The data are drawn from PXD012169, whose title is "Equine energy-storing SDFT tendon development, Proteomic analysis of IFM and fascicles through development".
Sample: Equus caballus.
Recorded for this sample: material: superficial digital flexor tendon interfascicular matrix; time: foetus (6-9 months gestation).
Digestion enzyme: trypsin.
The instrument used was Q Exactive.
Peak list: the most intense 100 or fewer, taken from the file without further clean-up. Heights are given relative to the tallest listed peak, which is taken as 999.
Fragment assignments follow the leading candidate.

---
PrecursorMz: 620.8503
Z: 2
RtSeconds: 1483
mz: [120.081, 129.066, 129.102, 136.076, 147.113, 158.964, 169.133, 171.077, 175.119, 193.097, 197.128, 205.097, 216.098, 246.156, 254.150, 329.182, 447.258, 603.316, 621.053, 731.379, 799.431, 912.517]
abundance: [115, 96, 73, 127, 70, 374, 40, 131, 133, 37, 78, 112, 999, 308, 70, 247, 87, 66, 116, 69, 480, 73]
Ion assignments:
| m/z | ion |
|---|---|
| 175.119 | y1 |
| 246.156 | y2 |
| 603.316 | y5 |
| 799.431 | y7 |
| 912.517 | y8 |
| 216.098 | b2 |
| 329.182 | b3 |
| 169.133 | internal-PV-CO |
| 197.128 | internal-PV |
Best match: TNIIPVIEDAR
Conf.: confident, 99%
Mods: none | Chemical formula: C54H93N15O18 | Theoretical neutral mass: 1239.6823 Da | Precursor mass error: +3.0 ppm | Explained intensity: 62% | Cleavages seen: 6 of 10 | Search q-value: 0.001 | Protein match: Fibrillarin (FBL, F6TIM4) | Organism: Equus caballus | Observed mass: 1239.686 Da | Residues the ladder does not order: T1-N2, P5-V6, I7-D9